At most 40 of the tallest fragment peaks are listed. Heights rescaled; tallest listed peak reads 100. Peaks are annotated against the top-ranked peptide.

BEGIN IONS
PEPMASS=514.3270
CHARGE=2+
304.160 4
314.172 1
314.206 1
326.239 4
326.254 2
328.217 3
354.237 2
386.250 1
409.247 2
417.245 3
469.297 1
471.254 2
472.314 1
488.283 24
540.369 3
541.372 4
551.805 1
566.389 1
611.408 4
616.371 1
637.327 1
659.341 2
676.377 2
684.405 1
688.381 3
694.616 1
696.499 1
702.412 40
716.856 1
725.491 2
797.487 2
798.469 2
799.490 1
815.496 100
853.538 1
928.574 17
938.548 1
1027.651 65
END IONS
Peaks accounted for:
m/z 304.16: y2
m/z 417.25: y3
m/z 488.28: y4
m/z 702.41: y5
m/z 815.50: y6
m/z 928.57: y7
m/z 326.24: b3
m/z 540.37: b4
m/z 611.41: b5
m/z 853.54: b7
m/z 471.25: y4-NH3
m/z 684.41: y5-H2O
m/z 797.49: y6-H2O
m/z 798.47: y6-NH3
m/z 354.24: b6-NH3(2+)
m/z 1027.65: parent
m/z 314.17: internal ALE
Top candidate: VLLK[+86.0368]ALER (fairly high)
Modified residues: hydroxyisobutyrylation on K4; Calculated mass: 1026.6437 Da; Mass error: -4.2 ppm; Matched intensity: 89%; Cleavages seen: 7 of 7; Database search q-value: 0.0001; Precursor neutral mass: 1026.639 Da

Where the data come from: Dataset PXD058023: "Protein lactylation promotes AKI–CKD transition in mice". Taxon: Mus musculus. The sample: material: kidney. enzyme=trypsin. Data were collected on timsTOF Pro. Peaks come from MaxQuant's processed lists, in which most multiply charged fragments are given as 1+.